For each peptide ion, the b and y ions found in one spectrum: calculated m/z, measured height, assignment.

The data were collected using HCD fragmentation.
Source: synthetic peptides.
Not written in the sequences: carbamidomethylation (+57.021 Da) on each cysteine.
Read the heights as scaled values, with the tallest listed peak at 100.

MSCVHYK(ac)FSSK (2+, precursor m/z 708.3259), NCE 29
147.113 22 y1
219.080 12 b2
234.145 28 y2
321.177 30 y3
379.110 27 b3
468.245 23 y4
469.740 23 y7 2+
474.707 3 b7 2+
478.179 10 b4
519.274 9 y8 2+
591.757 2 b9 2+
599.290 62 y9 2+
615.238 26 b5
638.351 41 y5
642.806 75 y10 2+
778.301 18 b6
801.414 74 y6
938.473 100 y7
948.407 28 b7
1037.542 28 y8
1095.475 17 b8
1182.507 9 b9
1197.572 13 y9
1269.539 2 b10
1284.604 13 y10

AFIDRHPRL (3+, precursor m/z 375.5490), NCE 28
132.102 2 y1
219.113 5 b2
339.712 21 y5 2+
385.256 10 y3
397.225 60 y6 2+
453.767 100 y7 2+
522.315 7 y4
527.301 65 y8 2+

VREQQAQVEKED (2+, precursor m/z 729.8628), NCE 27
263.087 6 y2
391.182 46 y3
420.720 11 b7 2+
520.225 24 y4
619.293 13 y5
641.337 10 b5
663.344 100 b11 2+
712.374 17 b6
840.432 25 b7
939.501 54 b8
1068.543 67 b9
1196.638 10 b10